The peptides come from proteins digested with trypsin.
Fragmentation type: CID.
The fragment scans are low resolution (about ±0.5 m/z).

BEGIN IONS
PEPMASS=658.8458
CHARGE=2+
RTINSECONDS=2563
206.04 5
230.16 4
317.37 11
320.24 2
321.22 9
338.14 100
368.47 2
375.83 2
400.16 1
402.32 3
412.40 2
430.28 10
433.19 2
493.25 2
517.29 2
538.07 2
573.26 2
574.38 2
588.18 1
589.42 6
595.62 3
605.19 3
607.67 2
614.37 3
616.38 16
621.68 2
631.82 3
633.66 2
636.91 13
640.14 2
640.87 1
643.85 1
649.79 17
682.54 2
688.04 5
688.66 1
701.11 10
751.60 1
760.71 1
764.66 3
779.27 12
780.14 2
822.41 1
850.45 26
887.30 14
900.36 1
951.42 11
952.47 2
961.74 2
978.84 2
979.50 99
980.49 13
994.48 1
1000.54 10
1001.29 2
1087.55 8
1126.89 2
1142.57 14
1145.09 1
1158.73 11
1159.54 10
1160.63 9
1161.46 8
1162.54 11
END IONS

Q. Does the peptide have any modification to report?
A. Yes, it is modified: a TMT 6/10/11-plex tag on the N-terminus.

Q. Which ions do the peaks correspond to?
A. 338.14 = y2; 979.50 = b6; 850.45 = b5; 649.79 = p-H2O²⁺; 616.38 = b3; 1142.57 = b7; 887.30 = y6; 980.49 = b6 13C; 779.27 = b4; 317.37 = b1; 430.28 = b2; 1000.54 = y7; 321.22 = y2-NH3; 402.32 = a2; 320.24 = y2-H2O; 780.14 = b4 13C

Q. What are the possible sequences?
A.
  (tmt)-SLWYAEYR, probability 0.99

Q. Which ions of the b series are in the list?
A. b1, b2, b3, b4, b5, b6 and b7.

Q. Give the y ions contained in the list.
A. y2, y6 and y7.